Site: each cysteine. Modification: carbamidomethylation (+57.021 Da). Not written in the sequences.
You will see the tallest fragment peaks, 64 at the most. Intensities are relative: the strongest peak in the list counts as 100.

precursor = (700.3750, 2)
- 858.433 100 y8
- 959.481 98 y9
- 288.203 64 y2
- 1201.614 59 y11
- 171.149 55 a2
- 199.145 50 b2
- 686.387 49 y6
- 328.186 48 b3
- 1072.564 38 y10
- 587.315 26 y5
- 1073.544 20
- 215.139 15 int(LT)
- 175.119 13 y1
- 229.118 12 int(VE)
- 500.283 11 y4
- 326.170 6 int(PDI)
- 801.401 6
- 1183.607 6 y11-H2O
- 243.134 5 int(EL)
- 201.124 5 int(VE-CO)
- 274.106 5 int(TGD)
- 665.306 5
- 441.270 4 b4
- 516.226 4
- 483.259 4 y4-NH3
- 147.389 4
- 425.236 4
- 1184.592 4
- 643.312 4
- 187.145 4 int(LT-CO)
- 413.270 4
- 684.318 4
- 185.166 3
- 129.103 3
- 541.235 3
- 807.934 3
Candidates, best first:
- VVELTGDVSPDIR (99%)
Monoisotopic mass: 1398.7355 Da
Explained intensity: 91%
Cleavages seen: 9 of 12
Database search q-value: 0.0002
Residues the ladder does not order: G6-D7, P10-D11

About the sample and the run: Species listed for the study: Spodoptera frugiperda and Trichoplusia ni. Sample conditions: strain: High Five; material: cells; extract: tryptic peptides, high pH reversed-phase prefractionated; method: MaxQuant Andromeda peak list, HCD FTMS. enzyme=trypsin. Where isotope peaks gave a fragment's charge, it was converted to its singly charged m/z.